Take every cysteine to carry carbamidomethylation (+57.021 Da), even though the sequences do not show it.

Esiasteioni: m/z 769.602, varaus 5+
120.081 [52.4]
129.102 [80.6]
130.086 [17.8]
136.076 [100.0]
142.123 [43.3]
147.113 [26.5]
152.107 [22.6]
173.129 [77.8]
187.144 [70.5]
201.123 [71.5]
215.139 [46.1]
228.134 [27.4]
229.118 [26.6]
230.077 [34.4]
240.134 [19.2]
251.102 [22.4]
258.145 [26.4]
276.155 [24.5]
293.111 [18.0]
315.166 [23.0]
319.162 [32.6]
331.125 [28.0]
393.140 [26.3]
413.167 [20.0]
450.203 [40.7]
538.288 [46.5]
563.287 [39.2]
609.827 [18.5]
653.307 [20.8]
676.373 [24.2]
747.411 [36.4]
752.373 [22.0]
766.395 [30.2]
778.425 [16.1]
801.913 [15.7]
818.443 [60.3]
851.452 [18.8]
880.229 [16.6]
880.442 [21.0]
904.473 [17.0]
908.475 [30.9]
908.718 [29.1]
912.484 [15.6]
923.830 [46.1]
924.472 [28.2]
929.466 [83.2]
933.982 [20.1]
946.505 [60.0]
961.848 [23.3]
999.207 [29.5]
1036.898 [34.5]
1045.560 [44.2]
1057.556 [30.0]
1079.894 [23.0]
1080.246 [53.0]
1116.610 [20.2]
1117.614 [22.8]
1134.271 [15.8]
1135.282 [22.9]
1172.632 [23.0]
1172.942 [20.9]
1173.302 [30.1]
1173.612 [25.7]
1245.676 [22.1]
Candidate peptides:
1) LTNDYELNITNRLFGEKTYLFLQKYLDYVEK [probable]
Formula: C179H271N41O53
Calculated monoisotopic mass: 3842.9771 Da
Cleavages seen: 12 of 30
Source protein: Serpin B13 (SERPINB13, Q9UIV8)
Protein's organism: Homo sapiens
Order not shown by the fragments: L1-T2, N3-D4, N8-Q23, Y28-V29
Ion assignments:
136.076,immonium Y
929.466,y7
129.102,y1-H2O
187.144,a2
120.081,immonium F
538.288,y4
215.139,b2
1036.898,y25 3+
766.395,y6
1057.556,y8
999.207,y24 3+
331.125,int(TND)
147.113,y1
258.145,y2-H2O
393.140,int(NDY)
276.155,y2
315.166,int(GEK)
1079.894,y26 3+
653.307,y5
130.086,y1-NH3
1134.271,y27 3+

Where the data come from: Species: Homo sapiens. Protease used: trypsin. The experiment used HCD for fragmentation.